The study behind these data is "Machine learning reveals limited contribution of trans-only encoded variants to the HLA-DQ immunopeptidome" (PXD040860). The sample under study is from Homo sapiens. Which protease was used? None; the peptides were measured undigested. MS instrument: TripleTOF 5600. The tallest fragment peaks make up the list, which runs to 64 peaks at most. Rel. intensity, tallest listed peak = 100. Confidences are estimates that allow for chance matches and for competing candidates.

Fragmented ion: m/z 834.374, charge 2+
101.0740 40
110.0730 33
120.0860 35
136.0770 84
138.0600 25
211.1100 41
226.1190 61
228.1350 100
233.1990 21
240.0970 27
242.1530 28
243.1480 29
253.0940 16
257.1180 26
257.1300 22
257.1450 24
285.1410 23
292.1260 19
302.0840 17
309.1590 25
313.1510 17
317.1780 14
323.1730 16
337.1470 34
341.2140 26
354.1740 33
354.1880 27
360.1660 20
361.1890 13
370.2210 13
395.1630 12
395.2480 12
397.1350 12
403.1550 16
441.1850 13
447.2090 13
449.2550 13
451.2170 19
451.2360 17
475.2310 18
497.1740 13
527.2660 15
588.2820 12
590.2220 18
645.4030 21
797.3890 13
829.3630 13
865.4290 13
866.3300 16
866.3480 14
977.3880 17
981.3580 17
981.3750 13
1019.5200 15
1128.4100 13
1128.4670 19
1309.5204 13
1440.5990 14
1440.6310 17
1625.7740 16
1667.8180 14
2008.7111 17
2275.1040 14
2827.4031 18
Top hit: VQLQAFDFEDDHFG (99%)
Chemical formula: C76H102N18O25
Monoisotopic mass: 1666.7264 Da
Bonds covered: 7 of 13
Precursor neutral mass: 1666.733 Da
Residues the ladder does not order: V1-Q2, Q4-A5, F8-E9, H12-G14
Assignments: 228.1350 is b2, 211.1100 is b2-NH3, 110.0730 is imm(H), 341.2140 is b3, 360.1660 is y3, 590.2220 is y5, 981.3580 is y8, 866.3300 is y7, 1440.5990 is y12, 1128.4100 is y9, 1309.5204 is y11-H2O